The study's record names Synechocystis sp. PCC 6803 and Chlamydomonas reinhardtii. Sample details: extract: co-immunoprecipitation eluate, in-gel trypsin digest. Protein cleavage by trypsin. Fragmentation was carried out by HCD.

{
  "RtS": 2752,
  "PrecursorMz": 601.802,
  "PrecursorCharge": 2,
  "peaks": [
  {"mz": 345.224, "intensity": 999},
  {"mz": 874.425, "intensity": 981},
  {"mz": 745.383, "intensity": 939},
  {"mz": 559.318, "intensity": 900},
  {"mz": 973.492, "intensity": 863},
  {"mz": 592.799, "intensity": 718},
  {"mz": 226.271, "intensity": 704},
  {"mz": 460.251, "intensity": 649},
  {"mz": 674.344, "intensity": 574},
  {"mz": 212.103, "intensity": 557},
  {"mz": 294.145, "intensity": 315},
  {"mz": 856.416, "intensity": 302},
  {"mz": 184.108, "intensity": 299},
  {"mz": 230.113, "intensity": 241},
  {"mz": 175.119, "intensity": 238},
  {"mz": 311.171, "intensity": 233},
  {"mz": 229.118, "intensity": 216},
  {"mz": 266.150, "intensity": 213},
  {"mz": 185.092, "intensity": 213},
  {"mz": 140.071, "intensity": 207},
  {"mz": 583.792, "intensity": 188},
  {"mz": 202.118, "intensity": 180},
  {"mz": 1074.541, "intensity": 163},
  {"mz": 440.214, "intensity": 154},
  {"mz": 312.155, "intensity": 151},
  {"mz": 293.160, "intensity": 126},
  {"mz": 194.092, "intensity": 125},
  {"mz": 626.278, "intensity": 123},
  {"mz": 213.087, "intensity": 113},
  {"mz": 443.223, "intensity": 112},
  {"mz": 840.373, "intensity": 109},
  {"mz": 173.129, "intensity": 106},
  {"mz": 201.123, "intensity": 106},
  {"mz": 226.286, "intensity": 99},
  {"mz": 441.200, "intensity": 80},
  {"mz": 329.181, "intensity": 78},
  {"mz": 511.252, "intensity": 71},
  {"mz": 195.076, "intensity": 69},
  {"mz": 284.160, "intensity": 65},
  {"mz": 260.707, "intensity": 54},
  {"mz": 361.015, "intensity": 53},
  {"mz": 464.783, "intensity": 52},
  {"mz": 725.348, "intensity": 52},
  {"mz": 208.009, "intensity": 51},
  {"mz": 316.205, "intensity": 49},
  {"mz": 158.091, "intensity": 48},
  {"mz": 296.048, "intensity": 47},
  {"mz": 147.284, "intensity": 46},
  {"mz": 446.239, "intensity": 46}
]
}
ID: QTVEADVN[Deamidated]GLR (confidence 99%)
Modified residues: deamidation on N8 | Chemical formula: C49H83N15O20 | Species: Homo sapiens | Observed mass: 1201.589 Da | Order taken from the database: G9-L10
Assigned peaks: {"345.224": "y_3", "874.425": "y_8", "745.383": "y_7", "559.318": "y_5", "973.492": "y_9", "592.799": "precursor-H2O 2+", "460.251": "y_4", "674.344": "y_6", "212.103": "b_2-H2O", "856.416": "y_8-H2O", "230.113": "b_2", "175.119": "y_1", "311.171": "b_3-H2O", "229.118": "int(VE)", "202.118": "a_2", "1074.541": "y_10", "440.214": "b_4-H2O", "312.155": "b_3-NH3", "626.278": "b_6-H2O", "213.087": "b_2-NH3", "443.223": "y_4-NH3", "840.373": "b_8-H2O", "173.129": "int(TV-CO)", "201.123": "int(TV)", "441.200": "b_4-NH3", "329.181": "b_3", "511.252": "b_5-H2O", "725.348": "b_7-H2O", "158.091": "y_1-NH3"}